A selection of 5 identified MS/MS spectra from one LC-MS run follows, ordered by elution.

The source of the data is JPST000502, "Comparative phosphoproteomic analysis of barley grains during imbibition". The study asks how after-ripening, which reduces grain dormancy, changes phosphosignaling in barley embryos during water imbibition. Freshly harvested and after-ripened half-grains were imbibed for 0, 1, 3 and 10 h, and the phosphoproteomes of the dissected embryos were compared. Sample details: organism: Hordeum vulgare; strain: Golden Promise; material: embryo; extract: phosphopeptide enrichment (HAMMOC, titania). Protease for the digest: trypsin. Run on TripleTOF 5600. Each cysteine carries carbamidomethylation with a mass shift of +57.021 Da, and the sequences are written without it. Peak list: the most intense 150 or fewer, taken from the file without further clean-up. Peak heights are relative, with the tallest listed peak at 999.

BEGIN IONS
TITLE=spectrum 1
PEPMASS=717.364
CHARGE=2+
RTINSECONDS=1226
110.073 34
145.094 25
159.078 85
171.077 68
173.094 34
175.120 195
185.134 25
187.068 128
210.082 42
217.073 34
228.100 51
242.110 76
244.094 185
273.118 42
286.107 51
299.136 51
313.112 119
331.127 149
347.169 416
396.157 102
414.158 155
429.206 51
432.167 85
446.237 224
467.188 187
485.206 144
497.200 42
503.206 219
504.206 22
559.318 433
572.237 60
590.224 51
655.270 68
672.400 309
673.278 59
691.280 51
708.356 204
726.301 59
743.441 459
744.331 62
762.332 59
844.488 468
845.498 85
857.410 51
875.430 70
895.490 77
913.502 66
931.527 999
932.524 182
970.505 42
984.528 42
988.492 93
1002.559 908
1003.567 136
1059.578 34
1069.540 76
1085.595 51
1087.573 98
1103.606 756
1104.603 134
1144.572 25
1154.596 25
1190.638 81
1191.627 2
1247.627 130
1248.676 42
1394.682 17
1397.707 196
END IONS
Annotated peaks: 159.08 is a(2), 173.09 is int. TA, 175.12 is y(1), 187.07 is b(2), 244.09 is b(3), 273.12 is y(2)-NH3, 313.11 is b(4)-H2O, 331.13 is b(4), 347.17 is y(3), 414.16 is b(5)-H2O, 429.21 is y(4)-NH3, 432.17 is b(5), 446.24 is y(4), 485.21 is b(6)-H2O, 503.21 is b(6), 504.21 is b(6) M+1, 559.32 is y(5), 572.24 is b(7)-H2O, 672.40 is y(6), 673.28 is b(8)-H2O, 691.28 is b(8), 708.36 is p-H2O(2+), 743.44 is y(7), 744.33 is b(9)-H2O, 762.33 is b(9), 844.49 is y(8), 845.50 is y(8) M+1, 857.41 is b(10)-H2O, 913.50 is y(9)-H2O, 931.53 is y(9), 932.52 is y(9) M+1, 984.53 is y(10)-H2O, 988.49 is b(11), 1002.56 is y(10), 1003.57 is y(10) M+1, 1069.54 is b(12)-H2O, 1085.60 is y(11)-H2O, 1087.57 is b(12), 1103.61 is y(11), 1104.60 is y(11) M+1, 1144.57 is b(13), 1190.64 is y(12)
Top candidate: DAGSTASTAILVGDR (99%)

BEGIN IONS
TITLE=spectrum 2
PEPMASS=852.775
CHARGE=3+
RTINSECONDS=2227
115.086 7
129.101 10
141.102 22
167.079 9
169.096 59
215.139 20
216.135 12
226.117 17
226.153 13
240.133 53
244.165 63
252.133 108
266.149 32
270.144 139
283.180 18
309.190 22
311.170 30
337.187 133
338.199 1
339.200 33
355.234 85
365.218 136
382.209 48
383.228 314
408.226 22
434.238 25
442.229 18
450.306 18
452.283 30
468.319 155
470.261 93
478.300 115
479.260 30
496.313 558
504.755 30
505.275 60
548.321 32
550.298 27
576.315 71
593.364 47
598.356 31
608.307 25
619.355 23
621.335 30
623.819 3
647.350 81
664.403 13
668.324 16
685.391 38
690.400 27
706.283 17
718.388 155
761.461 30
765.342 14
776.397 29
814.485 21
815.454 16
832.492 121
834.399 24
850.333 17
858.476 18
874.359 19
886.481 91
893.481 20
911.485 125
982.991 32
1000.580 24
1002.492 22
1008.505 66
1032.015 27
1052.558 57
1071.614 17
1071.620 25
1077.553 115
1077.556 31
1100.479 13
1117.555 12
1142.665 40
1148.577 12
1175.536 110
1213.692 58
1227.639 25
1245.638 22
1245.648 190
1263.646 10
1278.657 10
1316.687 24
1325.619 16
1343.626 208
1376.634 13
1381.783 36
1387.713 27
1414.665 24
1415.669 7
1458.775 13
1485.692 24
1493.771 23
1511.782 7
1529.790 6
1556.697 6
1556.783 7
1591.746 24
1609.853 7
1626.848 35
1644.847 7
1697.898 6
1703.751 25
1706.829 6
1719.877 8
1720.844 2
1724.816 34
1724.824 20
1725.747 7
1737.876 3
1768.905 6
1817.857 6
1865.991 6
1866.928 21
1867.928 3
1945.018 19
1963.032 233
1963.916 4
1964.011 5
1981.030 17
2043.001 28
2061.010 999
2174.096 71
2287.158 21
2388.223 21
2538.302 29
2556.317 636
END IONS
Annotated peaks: 129.10 is y(1)-H2O, 141.10 is a(2), 169.10 is b(2), 215.14 is int. TL, 216.14 is int. SK, 226.15 is y(2)-H2O, 240.13 is int. PAA, 244.17 is y(2), 252.13 is b(3)-H2O, 266.15 is int. PPA, 270.14 is b(3), 311.17 is int. AAPA, 337.19 is int. PPAA, 355.23 is a(4), 365.22 is b(4)-H2O, 382.21 is int. PAAAA, 383.23 is b(4), 408.23 is int. PAAPA, 434.24 is int. PPAAP, 442.23 is int. PESK, 468.32 is a(5), 470.26 is y(4), 478.30 is b(5)-H2O, 479.26 is int. PAAPAA, 496.31 is b(5), 505.28 is int. PPAAPA, 593.36 is b(6), 598.36 is y(5), 668.32 is int. PESKPE, 685.39 is y(6), 706.28 is int. PS[+79.9663]PESK, 761.46 is b(8), 814.49 is b(9)-H2O, 832.49 is b(9), 893.48 is y(8)-H2O, 911.49 is y(8), 1000.58 is b(11), 1071.62 is b(12), 1077.56 is y(10)-H3PO4, 1142.67 is b(13), 1175.54 is y(10), 1213.69 is b(14), 1245.65 is y(12)-H3PO4, 1278.66 is p(2+), 1316.69 is y(13)-H3PO4, 1325.62 is y(12)-H2O, 1343.63 is y(12), 1381.78 is b(16), 1387.71 is y(14)-H3PO4, 1414.67 is y(13), 1415.67 is y(13) M+1, 1458.78 is y(15)-H3PO4, 1485.69 is y(14), 1529.79 is y(16)-H3PO4, 1626.85 is y(17)-H3PO4, 1697.90 is y(18)-H3PO4, 1706.83 is y(17)-H2O, 1724.82 is y(17), 1768.91 is y(19)-H3PO4, 1865.99 is y(20)-H3PO4, 1963.03 is y(21)-H3PO4, 2043.00 is y(21)-H2O, 2061.01 is y(21), 2174.10 is y(22), 2287.16 is y(23), 2388.22 is y(24), 2556.32 is p
Top candidate: PATLLPPAAPAAAAPAPS[+79.9663]PESKPEPK (90%)

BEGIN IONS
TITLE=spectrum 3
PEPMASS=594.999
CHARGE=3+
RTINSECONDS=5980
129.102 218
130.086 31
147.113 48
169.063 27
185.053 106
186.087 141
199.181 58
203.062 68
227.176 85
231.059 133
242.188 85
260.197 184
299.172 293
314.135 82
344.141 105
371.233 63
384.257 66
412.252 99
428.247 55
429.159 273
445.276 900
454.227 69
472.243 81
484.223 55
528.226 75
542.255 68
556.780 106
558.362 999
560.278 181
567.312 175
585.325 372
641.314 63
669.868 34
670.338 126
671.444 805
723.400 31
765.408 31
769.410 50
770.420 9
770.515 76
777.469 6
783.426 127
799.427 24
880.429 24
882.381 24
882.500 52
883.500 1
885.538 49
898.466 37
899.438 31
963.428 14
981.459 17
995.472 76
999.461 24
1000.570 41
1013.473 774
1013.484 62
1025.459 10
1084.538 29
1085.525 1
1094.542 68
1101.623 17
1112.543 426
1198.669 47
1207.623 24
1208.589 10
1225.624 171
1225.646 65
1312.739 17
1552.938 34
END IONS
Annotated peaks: 129.10 is y(1)-H2O, 130.09 is y(1)-NH3, 147.11 is y(1), 186.09 is int. GQ, 199.18 is int. LL-CO, 203.06 is a(2), 227.18 is int. LL, 231.06 is b(2), 242.19 is y(2)-H2O, 260.20 is y(2), 299.17 is int. LGQ, 314.14 is int. PTD, 344.14 is b(3), 371.23 is y(3)-NH3, 428.25 is y(4)-NH3, 429.16 is int. PTDD, 445.28 is y(4), 454.23 is b(4)-H2O, 472.24 is b(4), 556.78 is b(10)(2+), 558.36 is y(5), 567.31 is b(5)-H2O, 585.33 is b(5), 641.31 is int. PTDDVL, 669.87 is b(12)(2+), 671.44 is y(6), 765.41 is b(7)-H2O, 770.52 is y(7), 783.43 is b(7), 880.43 is b(8)-H2O, 885.54 is y(8), 898.47 is b(8), 995.47 is b(9)-H2O, 1000.57 is y(9), 1013.47 is b(9), 1094.54 is b(10)-H2O, 1101.62 is y(10), 1112.54 is b(10), 1198.67 is y(11), 1207.62 is b(11)-H2O, 1208.59 is b(11)-NH3, 1225.62 is b(11), 1552.94 is y(14)
Top candidate: DDLKLPTDDVLLGQIK (99%)

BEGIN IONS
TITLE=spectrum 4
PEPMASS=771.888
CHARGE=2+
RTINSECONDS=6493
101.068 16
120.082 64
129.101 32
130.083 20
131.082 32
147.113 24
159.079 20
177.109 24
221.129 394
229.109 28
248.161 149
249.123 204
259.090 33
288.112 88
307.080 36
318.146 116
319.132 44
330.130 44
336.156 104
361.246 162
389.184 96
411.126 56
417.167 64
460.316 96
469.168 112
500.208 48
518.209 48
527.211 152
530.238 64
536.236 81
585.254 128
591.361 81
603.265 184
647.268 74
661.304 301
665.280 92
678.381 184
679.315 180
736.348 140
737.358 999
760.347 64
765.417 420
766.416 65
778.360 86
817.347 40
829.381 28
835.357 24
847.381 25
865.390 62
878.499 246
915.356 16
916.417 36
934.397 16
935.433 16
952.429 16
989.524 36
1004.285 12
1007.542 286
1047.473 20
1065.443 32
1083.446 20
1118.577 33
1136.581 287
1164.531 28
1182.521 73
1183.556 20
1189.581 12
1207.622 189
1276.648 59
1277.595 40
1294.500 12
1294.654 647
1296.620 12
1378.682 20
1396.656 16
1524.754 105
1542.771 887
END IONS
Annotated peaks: 120.08 is immonium F, 129.10 is y(1)-H2O, 147.11 is y(1), 221.13 is a(2), 248.16 is y(2), 249.12 is b(2), 259.09 is int. EE, 318.15 is b(3)-H2O, 330.13 is int. AEE, 336.16 is b(3), 361.25 is y(3), 389.18 is b(4)-H2O, 460.32 is y(4), 536.24 is b(5), 591.36 is y(5), 647.27 is b(6)-H2O, 665.28 is b(6), 678.38 is y(6), 760.35 is b(7)-H2O, 765.42 is y(7), 766.42 is y(7) M+1, 778.36 is b(7), 847.38 is b(8)-H2O, 865.39 is b(8), 878.50 is y(8), 934.40 is b(9)-H2O, 952.43 is b(9), 989.52 is y(9)-H2O, 1007.54 is y(9), 1065.44 is b(10)-H2O, 1083.45 is b(10), 1118.58 is y(10)-H2O, 1136.58 is y(10), 1164.53 is b(11)-H2O, 1182.52 is b(11), 1207.62 is y(11), 1276.65 is y(12)-H2O, 1277.60 is b(12)-H2O, 1294.65 is y(12), 1378.68 is b(13)-H2O, 1396.66 is b(13), 1542.77 is p
Top candidate: TFSAEEISSMVLTK (99%)

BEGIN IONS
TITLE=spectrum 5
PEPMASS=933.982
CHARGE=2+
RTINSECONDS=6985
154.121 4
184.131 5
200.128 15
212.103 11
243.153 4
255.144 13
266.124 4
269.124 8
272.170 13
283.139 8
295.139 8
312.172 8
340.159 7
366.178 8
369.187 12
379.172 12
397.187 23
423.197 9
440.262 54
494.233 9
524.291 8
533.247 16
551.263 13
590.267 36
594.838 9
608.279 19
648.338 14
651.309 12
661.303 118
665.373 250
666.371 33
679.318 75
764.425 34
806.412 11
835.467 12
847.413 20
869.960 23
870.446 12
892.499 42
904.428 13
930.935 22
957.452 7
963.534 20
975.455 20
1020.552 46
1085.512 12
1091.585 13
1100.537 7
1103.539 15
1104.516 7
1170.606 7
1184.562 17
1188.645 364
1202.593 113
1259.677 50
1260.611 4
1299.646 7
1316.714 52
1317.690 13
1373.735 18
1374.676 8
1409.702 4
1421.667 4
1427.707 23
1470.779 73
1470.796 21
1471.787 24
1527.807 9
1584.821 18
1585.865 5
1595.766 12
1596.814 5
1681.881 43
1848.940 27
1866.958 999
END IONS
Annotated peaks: 212.10 is int. GGP, 255.14 is y(2)-NH3, 269.12 is int. GGPG, 272.17 is y(2), 283.14 is b(4), 340.16 is b(5), 366.18 is int. PGGPG, 369.19 is a(6), 379.17 is b(6)-H2O, 397.19 is b(6), 423.20 is int. PGGPGG, 440.26 is y(4), 494.23 is b(7), 533.25 is b(8)-H2O, 551.26 is b(8), 590.27 is b(9)-H2O, 594.84 is y(14)(2+), 608.28 is b(9), 648.34 is y(7)-NH3, 661.30 is b(10)-H2O, 665.37 is y(7), 666.37 is y(7) M+1, 679.32 is b(10), 835.47 is y(9), 847.41 is b(12), 869.96 is y(22)(2+), 892.50 is y(10), 904.43 is b(13), 957.45 is b(14)-H2O, 963.53 is y(11), 975.46 is b(14), 1020.55 is y(12), 1085.51 is b(16)-H2O, 1091.59 is y(13), 1103.54 is b(16), 1184.56 is b(17)-H2O, 1188.65 is y(14), 1202.59 is b(17), 1259.68 is y(15), 1299.65 is b(18), 1316.71 is y(16), 1373.74 is y(17), 1409.70 is b(20)-H2O, 1427.71 is b(20), 1470.78 is y(18), 1471.79 is y(18) M+1, 1527.81 is y(19), 1584.82 is y(20), 1595.77 is b(22), 1681.88 is y(21), 1866.96 is p
Top candidate: AGGPGGPGGAPAGAGAVPGAPAPR (99%)